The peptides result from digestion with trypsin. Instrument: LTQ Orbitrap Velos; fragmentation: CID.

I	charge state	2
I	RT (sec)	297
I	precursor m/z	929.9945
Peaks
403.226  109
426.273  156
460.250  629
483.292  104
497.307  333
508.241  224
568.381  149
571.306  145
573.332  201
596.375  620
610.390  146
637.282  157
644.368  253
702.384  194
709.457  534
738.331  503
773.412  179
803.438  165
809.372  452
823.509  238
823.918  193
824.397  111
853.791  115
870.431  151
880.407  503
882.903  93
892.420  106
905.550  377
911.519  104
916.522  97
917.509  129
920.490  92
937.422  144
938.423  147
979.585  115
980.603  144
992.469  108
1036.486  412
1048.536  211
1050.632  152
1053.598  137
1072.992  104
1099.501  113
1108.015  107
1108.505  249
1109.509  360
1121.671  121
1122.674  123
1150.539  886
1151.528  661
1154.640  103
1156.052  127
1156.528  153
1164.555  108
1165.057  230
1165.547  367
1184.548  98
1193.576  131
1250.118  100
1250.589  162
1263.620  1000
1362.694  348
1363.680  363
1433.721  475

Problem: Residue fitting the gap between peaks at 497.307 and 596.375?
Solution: Taking the difference yields 99.068, in agreement with valine (V), residue mass 99.068.

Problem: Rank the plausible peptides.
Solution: IVGGVAVINVGAATETEMK (high)

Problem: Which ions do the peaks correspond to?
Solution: y4 508.241; y5 637.282; y6 738.331; y7 809.372; y8 880.407; y9 937.422; y10 1036.486; y11 1150.539; y12 1263.620; y13 1362.694; y14 1433.721; y17²⁺ 823.918; b5 426.273; b6 497.307; b7 596.375; b8 709.457; b9 823.509; b11 979.585; b12 1050.632; b13 1121.671; b10-NH3 905.550; a7 568.381; y9 iso1 938.423; b13 iso1 1122.674

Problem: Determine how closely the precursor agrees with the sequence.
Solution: Computed m/z 930.0008, giving -6.7 ppm error.

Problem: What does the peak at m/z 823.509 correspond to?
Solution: The signal at m/z 823.509 corresponds to b9, namely the first 9 residues (IVGGVAVIN), charge 1+.